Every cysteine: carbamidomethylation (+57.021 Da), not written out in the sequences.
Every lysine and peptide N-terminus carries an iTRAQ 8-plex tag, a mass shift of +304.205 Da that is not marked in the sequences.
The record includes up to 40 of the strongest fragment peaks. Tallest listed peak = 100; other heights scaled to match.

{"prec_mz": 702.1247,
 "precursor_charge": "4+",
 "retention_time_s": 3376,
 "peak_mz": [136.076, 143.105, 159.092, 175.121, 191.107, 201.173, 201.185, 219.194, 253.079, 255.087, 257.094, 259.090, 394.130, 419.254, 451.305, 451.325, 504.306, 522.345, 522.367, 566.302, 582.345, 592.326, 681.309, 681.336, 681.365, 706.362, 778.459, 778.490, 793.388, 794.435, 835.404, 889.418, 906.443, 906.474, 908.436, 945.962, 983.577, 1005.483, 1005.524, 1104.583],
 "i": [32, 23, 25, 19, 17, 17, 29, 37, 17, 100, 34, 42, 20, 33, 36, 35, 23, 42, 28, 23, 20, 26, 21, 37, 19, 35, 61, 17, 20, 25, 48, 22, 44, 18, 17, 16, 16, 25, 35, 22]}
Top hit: SEANEAVVLLYDDVFTNVAK (90%)
Modified residues: only the fixed ones | Monoisotopic mass: 2804.5057 Da | Share of listed intensity explained: 30% | Source protein: EF-hand domain-containing protein (Ahy_A06g027524, A0A445CP21) | Position in protein: 274-293 | Order not shown by the fragments: S1-A3, L9-V14, F15-V18
Ion assignments: {"b5": 835.404, "b6": 906.443, "y2": 522.345, "y1": 451.325, "b4": 706.362, "b7": 1005.524, "immonium Y": 136.076, "b3": 592.326, "b8": 1104.583, "b6-NH3": 889.418, "y6": 983.577}

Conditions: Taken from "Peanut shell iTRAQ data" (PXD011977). Sample source (organism): Arachis hypogaea. Sample details: run type: fraction series; material: shell; extract: high-pH reversed-phase peptide fraction; itraq channels: mixed treatment conditions. The digest was prepared with trypsin. Recorded on TripleTOF 5600.